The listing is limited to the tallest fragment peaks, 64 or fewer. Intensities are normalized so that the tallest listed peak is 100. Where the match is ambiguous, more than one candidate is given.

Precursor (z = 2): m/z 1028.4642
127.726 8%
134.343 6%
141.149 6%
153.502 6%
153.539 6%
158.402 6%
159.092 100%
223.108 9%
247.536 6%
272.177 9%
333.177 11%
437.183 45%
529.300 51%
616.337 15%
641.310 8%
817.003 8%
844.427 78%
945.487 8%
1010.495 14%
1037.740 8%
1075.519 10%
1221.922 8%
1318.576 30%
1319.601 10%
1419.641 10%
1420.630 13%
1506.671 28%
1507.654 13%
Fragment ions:
y3 333.177
y5 529.300
y6 616.337
y8 844.427
y9 945.487
y12 1318.576
y13 1419.641
y14 1506.671
b3 437.183
a2 223.108
Imm-W 159.092
Ranked matches:
1. SYWLSTN(deam)EETPMSPVEGK	0.90
Elemental formula: C90H134N20O33S
Calculated mass: 2054.9143 Da
Mass error: -0.2 ppm
Intensity explained: 73%
Cleavages seen: 9 of 17
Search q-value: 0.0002
From protein: Collagen alpha-1(IV) chain (LOC113501210, A0A7E5WBL6)
Protein's organism: Trichoplusia ni

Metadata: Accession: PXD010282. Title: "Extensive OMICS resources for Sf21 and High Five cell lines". The study's record names Spodoptera frugiperda and Trichoplusia ni. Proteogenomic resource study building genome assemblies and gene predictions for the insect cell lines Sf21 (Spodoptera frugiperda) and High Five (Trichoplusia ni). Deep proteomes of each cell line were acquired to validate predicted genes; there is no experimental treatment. Experimental condition: strain: High Five; material: cells; extract: tryptic peptides, high pH reversed-phase prefractionated; method: MaxQuant Andromeda peak list, HCD FTMS. Digested with trypsin. Fragment m/z values are singly charged equivalents where a charge could be assigned, and as recorded otherwise.